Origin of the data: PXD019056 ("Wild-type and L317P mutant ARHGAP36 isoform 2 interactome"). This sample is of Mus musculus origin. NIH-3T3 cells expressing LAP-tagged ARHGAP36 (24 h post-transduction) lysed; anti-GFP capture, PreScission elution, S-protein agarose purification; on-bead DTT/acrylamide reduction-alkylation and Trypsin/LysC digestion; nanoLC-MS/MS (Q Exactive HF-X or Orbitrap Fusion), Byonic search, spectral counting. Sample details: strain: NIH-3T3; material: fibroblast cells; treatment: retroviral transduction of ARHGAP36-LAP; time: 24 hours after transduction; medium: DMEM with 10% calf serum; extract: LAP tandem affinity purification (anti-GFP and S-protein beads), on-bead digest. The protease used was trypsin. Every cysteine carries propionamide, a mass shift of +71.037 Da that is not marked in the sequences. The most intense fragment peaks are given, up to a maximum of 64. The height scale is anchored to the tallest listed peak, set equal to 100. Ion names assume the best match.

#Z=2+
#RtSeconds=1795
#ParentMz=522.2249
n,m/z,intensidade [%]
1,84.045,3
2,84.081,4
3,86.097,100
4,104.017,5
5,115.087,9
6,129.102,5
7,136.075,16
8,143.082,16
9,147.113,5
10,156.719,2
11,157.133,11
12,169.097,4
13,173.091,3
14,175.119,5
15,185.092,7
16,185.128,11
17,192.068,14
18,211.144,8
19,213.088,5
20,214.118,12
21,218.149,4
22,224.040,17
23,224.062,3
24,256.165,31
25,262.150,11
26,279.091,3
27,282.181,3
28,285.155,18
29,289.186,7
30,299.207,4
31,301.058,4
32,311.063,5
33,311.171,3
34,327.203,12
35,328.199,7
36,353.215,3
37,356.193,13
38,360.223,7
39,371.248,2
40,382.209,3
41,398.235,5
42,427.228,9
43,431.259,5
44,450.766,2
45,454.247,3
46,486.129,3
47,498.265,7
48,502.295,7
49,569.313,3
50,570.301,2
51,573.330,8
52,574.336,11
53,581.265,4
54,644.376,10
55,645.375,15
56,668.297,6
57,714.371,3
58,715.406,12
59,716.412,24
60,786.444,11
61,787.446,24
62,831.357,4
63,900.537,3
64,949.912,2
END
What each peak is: [(175.119, "y1"), (262.150, "y2"), (581.265, "y5"), (668.297, "y6"), (831.357, "y7"), (213.088, "b2"), (185.092, "a2"), (136.075, "imm. Y")]
Proposed peptides:
#1 DPYSFGDSR, fairly high, 90%
Mods: none
Formula: C45H62N12O17
Precursor mass error: -0.3 ppm
Intensity explained: 10%
Bonds covered: 5 of 8
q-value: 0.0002
Protein: Nuclear receptor coactivator 5 (Ncoa5, Q91W39)
Residues whose order the peaks leave open: D1-P2, F5-D7
Further peaks fit a co-eluting peptide: AAIAAAAAAAAAK/2 at m/z 521.31, with b2 143.082, y1 147.113, y2 218.149, b3 256.165, y3 289.186, b4 327.203, y4 360.223, b5 398.235, y5 431.259, y6 502.295, y7 573.330, y9 715.406, y10 786.444